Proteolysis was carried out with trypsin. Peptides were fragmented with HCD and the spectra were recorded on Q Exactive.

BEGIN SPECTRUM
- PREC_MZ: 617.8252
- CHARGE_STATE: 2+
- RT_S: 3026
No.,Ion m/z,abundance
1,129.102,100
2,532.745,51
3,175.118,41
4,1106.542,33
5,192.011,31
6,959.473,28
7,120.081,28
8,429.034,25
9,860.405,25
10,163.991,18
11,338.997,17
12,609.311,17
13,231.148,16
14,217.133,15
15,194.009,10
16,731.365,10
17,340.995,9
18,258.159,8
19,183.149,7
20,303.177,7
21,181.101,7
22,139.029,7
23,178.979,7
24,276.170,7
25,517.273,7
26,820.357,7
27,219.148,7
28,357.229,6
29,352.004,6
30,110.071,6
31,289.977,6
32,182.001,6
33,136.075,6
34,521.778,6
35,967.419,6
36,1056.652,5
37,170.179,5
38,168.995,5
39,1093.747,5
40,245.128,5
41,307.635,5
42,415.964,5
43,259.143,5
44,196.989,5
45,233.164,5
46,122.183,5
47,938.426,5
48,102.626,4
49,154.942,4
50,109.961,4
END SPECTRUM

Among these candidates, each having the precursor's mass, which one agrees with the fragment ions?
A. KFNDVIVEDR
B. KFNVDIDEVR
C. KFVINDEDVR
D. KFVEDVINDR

D.

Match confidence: 99%
Annotated peaks: 120.081: imm(F); 175.118: y1; 258.159: b2-H2O; 259.143: b2-NH3; 276.170: b2; 357.229: b3-H2O; 517.273: y4; 609.311: precursor-NH3 2+; 731.365: y6; 860.405: y7; 959.473: y8; 1106.542: y9